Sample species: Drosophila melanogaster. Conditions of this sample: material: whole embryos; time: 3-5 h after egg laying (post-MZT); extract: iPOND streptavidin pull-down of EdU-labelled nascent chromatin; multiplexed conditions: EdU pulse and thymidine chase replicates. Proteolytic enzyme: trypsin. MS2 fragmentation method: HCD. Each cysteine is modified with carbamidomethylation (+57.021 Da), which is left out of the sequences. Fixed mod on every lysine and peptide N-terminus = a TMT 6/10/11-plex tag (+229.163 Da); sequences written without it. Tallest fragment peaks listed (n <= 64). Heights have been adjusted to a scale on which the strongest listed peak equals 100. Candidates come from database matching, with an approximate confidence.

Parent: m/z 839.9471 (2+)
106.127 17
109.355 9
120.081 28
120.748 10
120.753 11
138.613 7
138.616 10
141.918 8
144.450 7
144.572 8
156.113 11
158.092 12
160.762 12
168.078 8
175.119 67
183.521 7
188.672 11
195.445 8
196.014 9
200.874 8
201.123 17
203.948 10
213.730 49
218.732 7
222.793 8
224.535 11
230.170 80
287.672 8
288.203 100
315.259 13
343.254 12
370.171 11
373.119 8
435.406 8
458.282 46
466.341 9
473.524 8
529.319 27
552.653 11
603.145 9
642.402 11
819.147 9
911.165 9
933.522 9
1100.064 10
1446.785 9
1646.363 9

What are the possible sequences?
LDALFGSEDVDLR
Conf.: 99%
Lower-ranked matches: none

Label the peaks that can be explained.
y(1): 175.119
y(2): 288.203
b(1): 343.254
b(2): 458.282
b(3): 529.319
b(4): 642.402
b(7): 933.522
y(1)-NH3: 158.092
a(1): 315.259
imm F: 120.081
whole tag: 230.170

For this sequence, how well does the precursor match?
By calculation the m/z is 839.9461, which means an error of +1.2 ppm.

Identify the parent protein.
Pre-mRNA cleavage complex 2 protein Pcf11 (Pcf11, A1Z9W4), residues 702 to 714 (other genes whose proteins hold it: 1).

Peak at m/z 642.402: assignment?
mz=642.402; ion=b(4); description=the first 4 residues (LDAL), charge 1+